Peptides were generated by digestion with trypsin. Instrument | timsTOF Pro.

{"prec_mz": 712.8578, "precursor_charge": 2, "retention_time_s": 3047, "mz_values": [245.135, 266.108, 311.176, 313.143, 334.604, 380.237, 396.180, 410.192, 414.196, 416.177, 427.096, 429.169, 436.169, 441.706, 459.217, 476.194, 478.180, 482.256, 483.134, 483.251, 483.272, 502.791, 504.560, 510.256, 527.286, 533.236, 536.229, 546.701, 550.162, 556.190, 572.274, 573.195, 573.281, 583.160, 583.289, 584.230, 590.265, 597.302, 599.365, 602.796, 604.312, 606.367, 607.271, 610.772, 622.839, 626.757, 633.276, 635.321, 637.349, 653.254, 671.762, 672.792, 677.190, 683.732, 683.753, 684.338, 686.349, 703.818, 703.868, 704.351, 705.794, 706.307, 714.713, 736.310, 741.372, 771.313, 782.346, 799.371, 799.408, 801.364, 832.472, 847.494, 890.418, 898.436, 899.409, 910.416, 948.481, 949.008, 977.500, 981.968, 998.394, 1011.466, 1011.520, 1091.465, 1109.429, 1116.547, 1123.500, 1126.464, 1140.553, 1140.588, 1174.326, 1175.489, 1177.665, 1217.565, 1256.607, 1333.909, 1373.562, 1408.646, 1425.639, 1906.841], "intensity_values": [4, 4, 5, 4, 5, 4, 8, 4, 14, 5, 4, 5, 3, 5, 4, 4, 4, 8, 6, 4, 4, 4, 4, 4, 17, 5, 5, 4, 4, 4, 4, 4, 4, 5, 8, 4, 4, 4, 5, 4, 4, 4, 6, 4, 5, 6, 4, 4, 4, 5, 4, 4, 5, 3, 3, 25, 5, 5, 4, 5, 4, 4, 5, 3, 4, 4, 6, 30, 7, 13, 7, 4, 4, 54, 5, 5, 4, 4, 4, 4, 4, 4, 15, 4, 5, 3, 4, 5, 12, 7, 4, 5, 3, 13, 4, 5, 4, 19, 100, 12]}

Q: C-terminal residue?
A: K, that is, lysine.

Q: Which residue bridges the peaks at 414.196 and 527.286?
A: Gap: 113.090 | Match: leucine or isoleucine (L/I) | Residue mass: 113.084

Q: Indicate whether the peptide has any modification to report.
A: Yes, list carbamidomethylation on C9.

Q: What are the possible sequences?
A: VANEIVDTC(+57.02)LYK
Match confidence: very strong
Competing matches: -

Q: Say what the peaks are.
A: 396.180 b4-H2O, 414.196 b4, 510.256 b5-NH3, 527.286 b5, 583.289 y4, 684.338 y5, 704.351 precursor-NH3++, 741.372 b7, 782.346 y6-NH3, 799.371 y6, 898.436 y7, 1011.520 y8, 1140.553 y9

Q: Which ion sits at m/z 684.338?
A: m/z 684.338 is assigned as y5, that is, the last 5 residues (TCLYK), charge 1+.